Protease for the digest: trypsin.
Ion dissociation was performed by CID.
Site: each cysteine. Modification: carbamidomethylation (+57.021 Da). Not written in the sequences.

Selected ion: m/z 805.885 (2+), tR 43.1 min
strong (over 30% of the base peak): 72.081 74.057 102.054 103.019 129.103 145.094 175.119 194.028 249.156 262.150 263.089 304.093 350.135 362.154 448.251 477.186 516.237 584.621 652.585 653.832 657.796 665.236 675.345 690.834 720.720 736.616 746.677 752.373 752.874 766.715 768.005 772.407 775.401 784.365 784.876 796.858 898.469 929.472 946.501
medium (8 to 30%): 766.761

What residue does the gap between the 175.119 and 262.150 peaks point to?
The spacing of 87.031 matches serine (S), whose residue mass is 87.032.

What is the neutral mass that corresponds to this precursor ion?
The expression (m/z − 1.00728) × 2 evaluates to 1609.755 Da.

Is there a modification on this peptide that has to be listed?
Yes, it carries carbamylation on K7.

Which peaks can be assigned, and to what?
175.119 = y(1), 262.150 = y(2), 448.251 = y(4), 775.401 = y(7), 946.501 = y(8), 263.089 = b(2), 362.154 = b(3), 477.186 = b(4), 665.236 = b(6), 929.472 = y(8)-NH3, 796.858 = parent-H2O++, 72.081 = imm V

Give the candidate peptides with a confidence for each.
1) MMVDGMK(carb)AQQSVSR: good, 90%

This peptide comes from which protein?
PHA granule-associated protein PhaP (phaP, I3R9Z2), residues 39 to 52.

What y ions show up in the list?
y1, y2, y4, y7 and y8.